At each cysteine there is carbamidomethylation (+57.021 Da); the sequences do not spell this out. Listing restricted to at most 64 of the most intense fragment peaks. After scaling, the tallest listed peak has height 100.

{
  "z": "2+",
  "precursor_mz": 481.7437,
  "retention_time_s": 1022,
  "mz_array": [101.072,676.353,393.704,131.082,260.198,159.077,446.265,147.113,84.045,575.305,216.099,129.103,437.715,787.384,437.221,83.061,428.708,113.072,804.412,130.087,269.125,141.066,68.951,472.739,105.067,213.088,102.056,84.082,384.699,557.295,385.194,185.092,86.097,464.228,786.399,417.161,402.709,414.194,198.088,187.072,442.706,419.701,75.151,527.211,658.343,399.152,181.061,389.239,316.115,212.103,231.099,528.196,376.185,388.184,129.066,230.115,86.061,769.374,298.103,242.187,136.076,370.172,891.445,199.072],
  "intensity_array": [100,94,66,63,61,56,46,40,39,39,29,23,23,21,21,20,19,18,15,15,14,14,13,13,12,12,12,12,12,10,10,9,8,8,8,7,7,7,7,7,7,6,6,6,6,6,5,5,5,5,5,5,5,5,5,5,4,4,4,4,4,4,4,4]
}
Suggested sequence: ASQTEGELK
Estimated confidence: 0.99
Mods: none
Explained intensity: 83%
Species: Mus musculus
Observed mass: 961.473 Da
Specificity: one end was not made by the enzyme
Residues whose order the peaks leave open: none
Matched peaks:
imm. E-H2O: 84.045
imm. K-NH3: 84.082
imm. L/I: 86.097
imm. Q: 101.072
imm. E: 102.056
y1-H2O: 129.103
y1-NH3: 130.087
a2: 131.082
b2-H2O: 141.066
y1: 147.113
b2: 159.077
internal EG: 187.072
internal SQ-H2O: 198.088
internal QT-H2O: 212.103
internal TE-H2O: 213.088
internal SQ: 216.099
internal QT: 230.115
internal TE: 231.099
y2-H2O: 242.187
y2: 260.198
b3-H2O: 269.125
internal EGE-H2O: 298.103
internal EGE: 316.115
b4-H2O: 370.172
b4: 388.184
y3: 389.239
y7-H2O++: 393.704
y7++: 402.709
internal TEGE: 417.161
y8-H2O++: 437.221
y8-NH3++: 437.715
y4: 446.265
prec-H2O++: 472.739
y5-H2O: 557.295
y5: 575.305
y6-H2O: 658.343
y6: 676.353
y7-H2O: 786.399
y7-NH3: 787.384
y7: 804.412
y8: 891.445

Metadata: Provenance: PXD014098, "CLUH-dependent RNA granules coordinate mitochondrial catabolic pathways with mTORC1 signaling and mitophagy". Sample origin: Mus musculus. Protease: trypsin. Fragmentation: HCD; instrument: Q Exactive.